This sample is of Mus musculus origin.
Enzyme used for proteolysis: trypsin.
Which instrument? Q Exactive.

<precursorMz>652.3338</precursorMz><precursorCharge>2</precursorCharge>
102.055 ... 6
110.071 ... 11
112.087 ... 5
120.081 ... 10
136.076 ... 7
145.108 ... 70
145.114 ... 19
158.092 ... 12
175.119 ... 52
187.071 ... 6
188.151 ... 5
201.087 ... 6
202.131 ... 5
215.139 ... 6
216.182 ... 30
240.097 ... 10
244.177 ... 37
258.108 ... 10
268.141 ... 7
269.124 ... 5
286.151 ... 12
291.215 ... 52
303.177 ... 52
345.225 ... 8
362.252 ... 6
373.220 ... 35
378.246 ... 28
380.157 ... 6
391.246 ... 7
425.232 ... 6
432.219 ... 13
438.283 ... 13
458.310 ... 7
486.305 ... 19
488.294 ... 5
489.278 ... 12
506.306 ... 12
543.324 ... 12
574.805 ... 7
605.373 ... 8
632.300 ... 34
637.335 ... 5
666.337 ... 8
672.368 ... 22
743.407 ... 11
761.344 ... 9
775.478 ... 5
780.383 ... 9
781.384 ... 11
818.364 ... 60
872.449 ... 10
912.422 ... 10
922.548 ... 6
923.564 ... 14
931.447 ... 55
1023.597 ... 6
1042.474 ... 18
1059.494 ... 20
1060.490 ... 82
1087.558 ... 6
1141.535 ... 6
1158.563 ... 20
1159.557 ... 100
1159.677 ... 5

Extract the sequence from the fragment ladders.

The precursor ion at m/z 652.3338 carries charge 2+, so its neutral mass is 1302.653 Da.

Start at 19.018 (water plus a proton) and follow the y series from the C-terminus:
y1 175.119: +156.101 = R
y2 303.177: +128.058 = Q
y3 432.219: +129.042 = E
y5 632.300: +200.081 = possibly A + E
y6 761.344: +129.044 = E
y7 818.364: +57.020 = G
y8 931.447: +113.083 = L/I
y9 1060.490: +129.043 = E
From: last y ion; to: whole peptide (MH+); difference: 243.17 = V with the terminal +144.10

From the N-terminus, the b series, with one proton (1.007) as its origin:
b1 244.177: +243.170 = V with the terminal +144.10
b2 373.220: +129.043 = E
b3 486.305: +113.085 = L/I
b4 543.324: +57.019 = G
b5 672.368: +129.044 = E
b6 743.407: +71.039 = A
b7 872.449: +129.042 = E
Remainder from the last b ion to MH+ minus water: 413.20 = an open gap

Matched peptide: (itraq4)-VELGEAEEQR. Calculated mass: 1302.654 Da. Caveat: nothing in these steps tells L from I.

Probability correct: 0.99
Interpreted peaks: y_1 175.119; y_2 303.177; y_3 432.219; y_5 632.300; y_6 761.344; y_7 818.364; y_8 931.447; y_9 1060.490; b_1 244.177; b_2 373.220; b_3 486.305; b_4 543.324; b_5 672.368; b_6 743.407; b_7 872.449; y_1-NH3 158.092; y_2-NH3 286.151; y_9-H2O 1042.474; a_1 216.182; a_2 345.225; a_3 458.310; int GE 187.071; int EA 201.087; int EQ-H2O 240.097; int EQ 258.108; Imm-E 102.055; Imm-R-NH3 112.087; cleaved tag 145.108